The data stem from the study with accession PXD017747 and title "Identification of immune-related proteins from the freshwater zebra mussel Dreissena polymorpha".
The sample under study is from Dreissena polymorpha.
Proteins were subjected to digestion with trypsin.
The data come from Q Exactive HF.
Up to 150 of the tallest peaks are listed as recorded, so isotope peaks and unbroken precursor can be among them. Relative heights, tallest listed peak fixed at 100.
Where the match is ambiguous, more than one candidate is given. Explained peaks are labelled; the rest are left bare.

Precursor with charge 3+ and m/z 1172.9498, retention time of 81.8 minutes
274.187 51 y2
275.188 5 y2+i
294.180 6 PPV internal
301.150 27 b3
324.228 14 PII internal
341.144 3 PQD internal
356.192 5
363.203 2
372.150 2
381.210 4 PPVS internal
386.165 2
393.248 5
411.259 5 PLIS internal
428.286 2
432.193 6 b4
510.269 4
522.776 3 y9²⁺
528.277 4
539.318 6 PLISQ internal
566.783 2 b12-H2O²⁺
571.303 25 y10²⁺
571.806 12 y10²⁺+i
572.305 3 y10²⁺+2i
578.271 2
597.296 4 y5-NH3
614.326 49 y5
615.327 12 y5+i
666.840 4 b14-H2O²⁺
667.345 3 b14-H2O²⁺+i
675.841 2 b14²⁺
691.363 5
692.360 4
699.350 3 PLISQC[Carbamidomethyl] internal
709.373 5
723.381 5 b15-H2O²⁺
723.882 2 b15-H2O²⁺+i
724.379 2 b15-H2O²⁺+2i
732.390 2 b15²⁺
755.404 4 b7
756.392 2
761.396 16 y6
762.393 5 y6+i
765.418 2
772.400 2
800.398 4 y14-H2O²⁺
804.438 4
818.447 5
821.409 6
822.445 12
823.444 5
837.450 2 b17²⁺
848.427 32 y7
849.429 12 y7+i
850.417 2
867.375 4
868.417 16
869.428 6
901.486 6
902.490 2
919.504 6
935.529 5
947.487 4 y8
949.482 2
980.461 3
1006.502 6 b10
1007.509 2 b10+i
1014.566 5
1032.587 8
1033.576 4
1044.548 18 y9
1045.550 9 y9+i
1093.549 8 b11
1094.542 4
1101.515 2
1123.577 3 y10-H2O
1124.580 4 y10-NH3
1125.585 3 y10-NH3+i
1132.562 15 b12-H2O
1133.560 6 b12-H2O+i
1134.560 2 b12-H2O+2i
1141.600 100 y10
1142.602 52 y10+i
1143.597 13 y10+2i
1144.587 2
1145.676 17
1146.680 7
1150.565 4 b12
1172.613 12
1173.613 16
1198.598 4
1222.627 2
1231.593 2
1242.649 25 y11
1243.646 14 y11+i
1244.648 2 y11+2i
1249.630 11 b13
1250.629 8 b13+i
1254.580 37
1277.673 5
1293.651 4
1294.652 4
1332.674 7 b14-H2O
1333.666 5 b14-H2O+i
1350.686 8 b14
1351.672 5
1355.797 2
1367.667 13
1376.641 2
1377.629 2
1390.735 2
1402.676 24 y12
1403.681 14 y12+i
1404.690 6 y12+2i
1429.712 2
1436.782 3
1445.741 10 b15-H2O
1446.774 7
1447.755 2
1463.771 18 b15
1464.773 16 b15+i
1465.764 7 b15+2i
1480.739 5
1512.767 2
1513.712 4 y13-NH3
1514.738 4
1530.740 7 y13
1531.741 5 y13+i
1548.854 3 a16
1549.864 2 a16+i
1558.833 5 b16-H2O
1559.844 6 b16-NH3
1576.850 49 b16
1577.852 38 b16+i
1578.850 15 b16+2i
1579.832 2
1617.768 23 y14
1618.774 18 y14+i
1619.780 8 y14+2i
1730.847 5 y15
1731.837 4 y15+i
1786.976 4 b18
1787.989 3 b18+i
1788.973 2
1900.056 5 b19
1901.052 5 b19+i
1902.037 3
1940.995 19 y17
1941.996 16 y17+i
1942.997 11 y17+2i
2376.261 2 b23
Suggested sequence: SVNMPIIGGHSGVTIIPLISQC[Carbamidomethyl]TPPVSFPQDVR
Estimated confidence: very strong, 99%
Next best: none in contention
Elemental formula: C156H254N42O46S2
Monoisotopic mass: 3515.8269 Da
Cleavages seen: 23 of 32
Species: Dreissena polymorpha
Stretches of unproven order: S1-N3, P5-I7, G8-H10, P29-D31, V32-R33